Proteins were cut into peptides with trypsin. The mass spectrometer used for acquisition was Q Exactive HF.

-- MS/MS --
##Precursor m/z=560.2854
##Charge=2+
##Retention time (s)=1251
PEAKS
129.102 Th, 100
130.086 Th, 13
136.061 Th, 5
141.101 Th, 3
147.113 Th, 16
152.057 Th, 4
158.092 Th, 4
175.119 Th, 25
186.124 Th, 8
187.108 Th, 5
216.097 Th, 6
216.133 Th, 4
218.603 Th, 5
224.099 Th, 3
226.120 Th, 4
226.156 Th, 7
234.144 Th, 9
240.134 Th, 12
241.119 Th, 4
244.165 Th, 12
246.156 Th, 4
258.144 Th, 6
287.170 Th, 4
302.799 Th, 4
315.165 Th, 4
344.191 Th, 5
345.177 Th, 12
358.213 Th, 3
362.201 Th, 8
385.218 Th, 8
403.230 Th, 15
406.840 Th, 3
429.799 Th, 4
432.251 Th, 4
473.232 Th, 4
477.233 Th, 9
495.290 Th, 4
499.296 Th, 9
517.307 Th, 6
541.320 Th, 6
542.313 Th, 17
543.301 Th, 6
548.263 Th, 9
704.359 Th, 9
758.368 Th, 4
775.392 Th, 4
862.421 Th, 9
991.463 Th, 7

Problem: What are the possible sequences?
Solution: KESAGVADQSK (very strong)

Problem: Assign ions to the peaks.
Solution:
129.102	y1-H2O
130.086	y1-NH3
147.113	y1
216.097	int. SAG
216.133	y2-H2O
234.144	y2
240.134	b2-H2O
241.119	b2-NH3
258.144	b2
315.165	y6-H2O^2
344.191	y3-H2O
345.177	b3
362.201	y3
473.232	b5
477.233	y4
548.263	y5
704.359	y7
758.368	b8
775.392	y8
862.421	y9
991.463	y10

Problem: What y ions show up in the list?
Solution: y1, y2, y3, y4, y5, y7, y8, y9 and y10.